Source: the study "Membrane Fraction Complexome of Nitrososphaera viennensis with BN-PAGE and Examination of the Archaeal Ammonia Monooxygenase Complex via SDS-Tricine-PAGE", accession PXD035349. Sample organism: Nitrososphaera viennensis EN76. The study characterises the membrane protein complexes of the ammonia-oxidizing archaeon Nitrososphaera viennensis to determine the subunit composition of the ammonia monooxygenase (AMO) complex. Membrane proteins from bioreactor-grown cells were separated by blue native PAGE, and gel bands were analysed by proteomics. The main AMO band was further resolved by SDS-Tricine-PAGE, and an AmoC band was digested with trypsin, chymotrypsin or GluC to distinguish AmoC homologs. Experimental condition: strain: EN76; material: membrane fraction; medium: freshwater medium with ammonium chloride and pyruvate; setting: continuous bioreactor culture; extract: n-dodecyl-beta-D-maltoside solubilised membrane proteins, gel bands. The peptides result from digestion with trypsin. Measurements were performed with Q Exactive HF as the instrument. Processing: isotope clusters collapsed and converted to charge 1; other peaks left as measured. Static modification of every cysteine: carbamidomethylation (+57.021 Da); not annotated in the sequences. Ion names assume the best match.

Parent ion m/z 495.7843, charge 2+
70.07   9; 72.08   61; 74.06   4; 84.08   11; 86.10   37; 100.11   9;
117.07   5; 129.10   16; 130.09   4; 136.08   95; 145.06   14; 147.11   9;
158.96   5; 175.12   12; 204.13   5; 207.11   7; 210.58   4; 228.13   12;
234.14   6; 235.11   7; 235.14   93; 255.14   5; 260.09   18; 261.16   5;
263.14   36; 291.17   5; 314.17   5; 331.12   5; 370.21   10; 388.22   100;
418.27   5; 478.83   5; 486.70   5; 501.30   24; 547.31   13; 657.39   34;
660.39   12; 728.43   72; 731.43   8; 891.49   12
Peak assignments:
y1: 147.11
y2: 204.13
y3: 291.17
y4: 388.22
y5: 501.30
y7: 657.39
y8: 728.43
y9: 891.49
b2: 263.14
y1-H2O: 129.10
y1-NH3: 130.09
y4-H2O: 370.21
a2: 235.14
int SG-CO: 117.07
int SG: 145.06
int YA-CO: 207.11
int AGV: 228.13
int YA: 235.11
immonium P: 70.07
immonium V: 72.08
immonium K-NH3: 84.08
immonium L/I: 86.10
immonium Y: 136.08
ID: VYAGVLPSGK, 99%
Calculated monoisotopic mass: 989.5546 Da
Precursor error: -0.5 ppm
Precursor neutral mass: 989.554 Da
Stretches of unproven order: G4-V5